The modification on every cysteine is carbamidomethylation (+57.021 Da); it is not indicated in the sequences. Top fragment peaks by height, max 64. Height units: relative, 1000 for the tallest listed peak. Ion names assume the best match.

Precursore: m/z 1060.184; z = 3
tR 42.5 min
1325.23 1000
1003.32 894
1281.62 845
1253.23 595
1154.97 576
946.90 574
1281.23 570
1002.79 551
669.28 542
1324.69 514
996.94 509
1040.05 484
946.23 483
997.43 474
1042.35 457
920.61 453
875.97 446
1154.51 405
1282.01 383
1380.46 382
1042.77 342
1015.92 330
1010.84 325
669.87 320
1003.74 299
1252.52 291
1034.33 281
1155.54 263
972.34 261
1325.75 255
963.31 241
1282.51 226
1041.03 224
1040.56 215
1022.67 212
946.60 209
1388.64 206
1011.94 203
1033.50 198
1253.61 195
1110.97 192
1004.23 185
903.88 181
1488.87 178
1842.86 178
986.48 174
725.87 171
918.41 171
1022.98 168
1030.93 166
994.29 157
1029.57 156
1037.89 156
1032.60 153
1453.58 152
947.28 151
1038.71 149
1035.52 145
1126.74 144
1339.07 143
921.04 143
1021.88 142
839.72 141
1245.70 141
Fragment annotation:
669.28  y11++
725.87  y12++ +L
875.97  y15++ +SNV
1040.05  y18++ +NVD
1154.97  y21++ +GGD
1252.52  y23++ +PV
1281.62  y24++ +G
1324.69  y25++ +S
1453.58  y27++ +EQ
1002.79  y28+++ +T
1042.77  b21-H2O++
1388.64  y26++ or b27++
Proposed peptide: ATTEQSGPVGGDNVDSNVLPYCSINKAEKK
ID confidence: 0.90
Modified residues: only the fixed ones; Molecular formula: C133H216N38O50S; Bonds covered: 10 of 29; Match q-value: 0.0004; Neutral mass: 3177.530 Da; Order taken from the database: A1-T2, E4-Q5, P8-V9, G10-D12, N13-D15, S16-V18, P20-K30

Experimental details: This one is from Arabidopsis thaliana. The digestion used trypsin. MS2 spectra: CID, acquired on Orbitrap Fusion. Expect fragment mass errors of up to 0.5 m/z.